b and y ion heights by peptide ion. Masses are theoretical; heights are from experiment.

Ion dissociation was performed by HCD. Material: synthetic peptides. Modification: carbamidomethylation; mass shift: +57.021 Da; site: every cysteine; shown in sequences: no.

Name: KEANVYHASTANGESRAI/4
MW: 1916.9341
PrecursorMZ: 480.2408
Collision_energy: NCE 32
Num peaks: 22
132.102 10 y1
203.139 3 y2
223.640 2 y4 2+
258.145 3 b2
329.182 3 b3
359.240 6 y3
421.711 17 b7 2+
443.225 4 b4
446.272 100 y4
448.549 2 b13 3+
457.230 20 b8 2+
500.746 15 b9 2+
551.270 16 b10 2+
575.315 13 y5
586.788 12 b11 2+
632.336 26 y6
643.810 4 b12 2+
672.321 11 b13 2+
705.357 6 b6
746.379 7 y7
842.416 5 b7
913.453 2 b8

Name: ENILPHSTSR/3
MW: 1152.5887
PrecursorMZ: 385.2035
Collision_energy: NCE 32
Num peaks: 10
175.119 63 y1
244.093 3 b2
294.148 100 y5 2+
342.675 60 y6 2+
363.199 7 y3
399.217 6 y7 2+
450.231 74 y4
587.290 31 y5
684.342 27 y6
797.426 3 y7

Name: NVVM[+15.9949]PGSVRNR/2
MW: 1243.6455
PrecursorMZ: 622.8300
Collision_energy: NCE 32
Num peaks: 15
175.119 32 y1
214.119 100 b2
289.162 8 y2
313.187 71 b3
393.222 45 y7 2+
445.263 4 y3
460.222 17 b4
466.740 19 y8 2+
516.274 36 y9 2+
565.809 10 y10 2+
688.385 5 y6
785.438 89 y7
932.473 16 y8
1031.542 6 y9
1070.541 7 b10

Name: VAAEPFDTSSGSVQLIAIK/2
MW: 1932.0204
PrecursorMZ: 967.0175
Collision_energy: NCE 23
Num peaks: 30
147.113 4 y1
171.113 2 b2
242.150 8 b3
260.197 4 y2
331.234 19 y3
371.193 27 b4
444.318 5 y4
557.402 4 y5
615.314 3 b6
685.461 5 y6
730.341 8 b7
781.925 100 y15 2+
784.529 1 y7
831.388 6 b8
846.446 14 y16 2+
871.561 1 y8
881.965 13 y17 2+
917.483 1 y18 2+
918.420 5 b9
928.583 10 y9
1005.452 4 b10
1015.615 8 y10
1102.647 12 y11
1203.694 10 y12
1318.721 8 y13
1376.633 2 b14
1465.790 1 y14
1489.717 1 b15
1562.842 26 y15
1602.801 4 b16

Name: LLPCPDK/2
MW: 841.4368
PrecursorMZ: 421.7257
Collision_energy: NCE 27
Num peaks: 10
147.113 5 y1
227.175 19 b2
262.140 2 y2
308.642 61 y5 2+
359.193 46 y3
365.184 2 y6 2+
519.223 9 y4
581.312 1 b5
616.276 100 y5
729.360 2 y6

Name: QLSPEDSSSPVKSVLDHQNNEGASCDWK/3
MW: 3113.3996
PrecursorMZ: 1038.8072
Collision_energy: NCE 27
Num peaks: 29
147.113 8 y1
242.150 51 b2
329.182 36 b3
333.192 41 y2
608.250 4 y4
695.282 5 y5
723.297 29 y12 2+
780.810 5 y13 2+
823.340 13 y7
837.352 6 y14 2+
903.947 3 b17 2+
930.402 6 y16 2+
967.976 5 b18 2+
994.450 9 y17 2+
1066.426 3 y9
1092.511 15 y19 2+
1136.027 8 y20 2+
1179.543 11 y21 2+
1180.469 11 y10
1223.059 27 y22 2+
1280.572 18 y23 2+
1308.527 6 y11
1334.101 4 b25 2+
1345.093 6 y24 2+
1391.615 15 b26 2+
1393.620 100 y25 2+
1437.136 61 y26 2+
1445.586 10 y12
1493.678 4 y27 2+

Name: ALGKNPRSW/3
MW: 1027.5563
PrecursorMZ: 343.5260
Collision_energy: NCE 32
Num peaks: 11
185.128 2 b2
205.097 8 y1
273.145 2 y4 2+
292.129 8 y2
394.214 5 y6 2+
422.725 7 y7 2+
448.230 6 y3
545.283 100 y4
659.326 94 y5
787.421 5 y6
844.442 13 y7

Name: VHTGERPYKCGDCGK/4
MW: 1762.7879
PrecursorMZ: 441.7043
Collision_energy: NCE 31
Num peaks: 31
147.113 7 y1
204.134 10 y2
237.135 60 b2
338.182 5 b3
340.677 2 b6 2+
348.626 20 y6 2+
364.165 41 y3
395.204 1 b4
410.201 2 b10 3+
414.190 3 y10 3+
429.208 2 b11 3+
467.551 2 b12 3+
470.735 2 b8 2+
476.212 15 y12 3+
479.192 9 y4
494.205 2 y8 2+
509.894 100 y13 3+
524.246 2 b5
534.783 3 b9 2+
536.213 39 y5
539.901 8 b14 3+
542.731 9 y9 2+
555.580 47 y14 3+
620.782 5 y10 2+
643.309 2 b11 2+
685.303 8 y11 2+
696.244 35 y6
713.814 34 y12 2+
764.338 20 y13 2+
824.339 4 y7
987.402 1 y8

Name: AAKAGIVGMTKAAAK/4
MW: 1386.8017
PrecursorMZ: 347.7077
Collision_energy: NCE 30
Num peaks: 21
143.081 15 b2
147.113 100 y1
197.127 8 y6 3+
218.150 21 y2
271.176 10 b3
289.187 20 y3
295.187 22 y6 2+
342.214 16 b4
360.224 48 y4
360.707 14 y7 2+
389.218 87 y8 2+
399.235 47 b5
415.916 7 y13 3+
438.752 21 y9 2+
488.319 33 y5
512.319 67 b6
559.324 8 y12 2+
589.367 67 y6
720.407 8 y7
777.429 42 y8
876.497 11 y9

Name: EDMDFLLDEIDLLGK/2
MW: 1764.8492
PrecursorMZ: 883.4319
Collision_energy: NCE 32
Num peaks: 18
147.113 11 y1
204.134 38 y2
245.077 47 b2
317.218 27 y3
376.117 2 b3
430.302 23 y4
491.144 19 b4
545.329 28 y5
638.213 18 b5
658.413 15 y6
751.297 11 b6
787.456 20 y7
902.483 73 y8
1015.567 100 y9
1128.651 53 y10
1275.719 18 y11
1390.746 10 y12
1521.787 4 y13

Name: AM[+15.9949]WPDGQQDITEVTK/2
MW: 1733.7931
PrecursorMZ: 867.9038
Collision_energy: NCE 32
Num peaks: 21
147.113 8 y1
219.080 100 b2
248.160 22 y2
347.229 10 y3
405.159 20 b3
476.271 7 y4
502.212 1 b4
577.319 17 y5
665.828 41 y12 2+
690.403 11 y6
758.868 41 y13 2+
802.319 1 b7
805.430 14 y7
930.377 1 b8
933.489 11 y8
1061.547 4 y9
1118.569 24 y10
1158.488 1 b10
1233.596 16 y11
1330.649 100 y12
1516.728 11 y13

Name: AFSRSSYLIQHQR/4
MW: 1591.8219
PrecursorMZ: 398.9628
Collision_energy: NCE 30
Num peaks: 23
175.119 32 y1
219.113 7 b2
220.622 16 y3 2+
284.651 5 y4 2+
303.178 31 y2
306.145 1 b3
319.847 2 y7 3+
341.193 11 y5 2+
397.735 6 y6 2+
440.236 69 y3
458.913 31 y11 3+
462.246 2 b4
479.267 7 y7 2+
507.936 16 y12 3+
522.783 2 y8 2+
568.295 100 y4
636.310 3 b6
644.349 1 y10 2+
681.379 46 y5
687.865 2 y11 2+
794.463 7 y6
799.373 2 b7
912.457 2 b8

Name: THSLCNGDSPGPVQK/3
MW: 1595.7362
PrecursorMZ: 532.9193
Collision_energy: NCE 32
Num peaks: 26
147.113 14 y1
236.150 3 y4 2+
239.114 31 b2
275.171 12 y2
300.134 2 b5 2+
313.187 62 y6 2+
326.146 12 b3
356.703 14 y7 2+
357.155 2 b6 2+
374.240 3 y3
385.666 8 b7 2+
439.230 14 b4
443.180 3 b8 2+
471.293 20 y4
486.696 4 b9 2+
528.314 40 y5
599.261 20 b5
625.367 100 y6
712.399 30 y7
770.325 8 b7
827.426 8 y8
884.447 4 y9
885.352 18 b8
972.384 9 b9
998.490 1 y10
1126.458 1 b11

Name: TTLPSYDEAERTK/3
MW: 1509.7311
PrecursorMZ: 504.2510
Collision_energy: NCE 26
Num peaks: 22
147.113 1 y1
202.634 1 y3 2+
203.103 15 b2
248.160 1 y2
302.674 1 y5 2+
316.187 1 b3
367.196 1 y6 2+
404.262 1 y3
424.709 1 y7 2+
500.271 1 b5
506.241 2 y8 2+
533.304 1 y4
549.757 5 y9 2+
598.283 100 y10 2+
604.341 2 y5
654.825 36 y11 2+
705.349 4 y12 2+
733.384 2 y6
848.411 1 y7
1011.474 1 y8
1098.506 2 y9
1195.559 1 y10